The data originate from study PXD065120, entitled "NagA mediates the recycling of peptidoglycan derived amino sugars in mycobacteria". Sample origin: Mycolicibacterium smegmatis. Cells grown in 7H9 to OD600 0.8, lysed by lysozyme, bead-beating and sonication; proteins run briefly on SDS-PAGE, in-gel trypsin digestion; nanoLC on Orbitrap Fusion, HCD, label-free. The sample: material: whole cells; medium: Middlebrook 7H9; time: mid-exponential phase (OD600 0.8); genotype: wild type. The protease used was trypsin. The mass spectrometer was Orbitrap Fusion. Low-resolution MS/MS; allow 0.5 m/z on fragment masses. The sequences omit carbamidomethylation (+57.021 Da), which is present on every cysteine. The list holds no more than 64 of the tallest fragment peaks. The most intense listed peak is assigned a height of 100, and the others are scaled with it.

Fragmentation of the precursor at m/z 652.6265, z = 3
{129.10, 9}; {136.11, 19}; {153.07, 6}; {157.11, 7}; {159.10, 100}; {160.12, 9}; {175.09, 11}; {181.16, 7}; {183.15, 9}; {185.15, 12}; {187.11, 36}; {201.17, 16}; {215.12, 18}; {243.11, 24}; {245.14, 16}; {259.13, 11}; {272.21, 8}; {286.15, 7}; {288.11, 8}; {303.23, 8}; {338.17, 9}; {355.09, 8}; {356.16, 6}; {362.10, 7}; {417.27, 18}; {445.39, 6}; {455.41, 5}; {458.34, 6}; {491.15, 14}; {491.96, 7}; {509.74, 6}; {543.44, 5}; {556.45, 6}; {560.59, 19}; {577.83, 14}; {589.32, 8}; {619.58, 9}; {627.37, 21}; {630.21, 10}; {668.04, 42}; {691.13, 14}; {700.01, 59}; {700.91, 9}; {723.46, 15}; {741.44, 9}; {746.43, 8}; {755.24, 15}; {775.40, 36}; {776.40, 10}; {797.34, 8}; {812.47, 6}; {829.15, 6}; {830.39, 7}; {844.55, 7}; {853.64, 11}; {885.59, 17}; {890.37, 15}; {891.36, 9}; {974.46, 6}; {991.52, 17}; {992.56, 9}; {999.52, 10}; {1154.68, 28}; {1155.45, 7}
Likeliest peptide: SVLEEPM[+15.9949]YTDGEGDRNK (near certain)
PTMs: oxidation on M7
Molecular formula: C80H126N22O33S
Bond coverage: 10 of 16
Protein's organism: Mycolicibacterium smegmatis
Observed mass: 1954.858 Da
Order not shown by the fragments: S1-V2, P6-M7, G11-E12, G13-D14, R15-K17
Annotated peaks:
{129.10, 9} "y1-H2O"; {136.11, 19} "Imm-Y"; {153.07, 6} "n/a"; {157.11, 7} "n/a"; {159.10, 100} "a2"; {160.12, 9} "n/a"; {175.09, 11} "n/a"; {181.16, 7} "n/a"; {183.15, 9} "n/a"; {185.15, 12} "n/a"; {187.11, 36} "b2"; {201.17, 16} "n/a"; {215.12, 18} "b4++"; {243.11, 24} "y2-H2O"; {245.14, 16} "n/a"; {259.13, 11} "n/a"; {272.21, 8} "a3"; {286.15, 7} "n/a"; {288.11, 8} "n/a"; {303.23, 8} "n/a"; {338.17, 9} "n/a"; {355.09, 8} "n/a"; {356.16, 6} "n/a"; {362.10, 7} "n/a"; {417.27, 18} "y3"; {445.39, 6} "n/a"; {455.41, 5} "n/a"; {458.34, 6} "n/a"; {491.15, 14} "n/a"; {491.96, 7} "n/a"; {509.74, 6} "n/a"; {543.44, 5} "n/a"; {556.45, 6} "n/a"; {560.59, 19} "n/a"; {577.83, 14} "y10++"; {589.32, 8} "y5"; {619.58, 9} "n/a"; {627.37, 21} "a6"; {630.21, 10} "n/a"; {668.04, 42} "n/a"; {691.13, 14} "n/a"; {700.01, 59} "y12++"; {700.91, 9} "n/a"; {723.46, 15} "n/a"; {741.44, 9} "n/a"; {746.43, 8} "n/a"; {755.24, 15} "n/a"; {775.40, 36} "y7"; {776.40, 10} "y7 iso1"; {797.34, 8} "n/a"; {812.47, 6} "n/a"; {829.15, 6} "y14++"; {830.39, 7} "n/a"; {844.55, 7} "n/a"; {853.64, 11} "n/a"; {885.59, 17} "y15++"; {890.37, 15} "y8"; {891.36, 9} "y8 iso1"; {974.46, 6} "y9-NH3"; {991.52, 17} "y9"; {992.56, 9} "y9 iso1"; {999.52, 10} "n/a"; {1154.68, 28} "n/a"; {1155.45, 7} "n/a"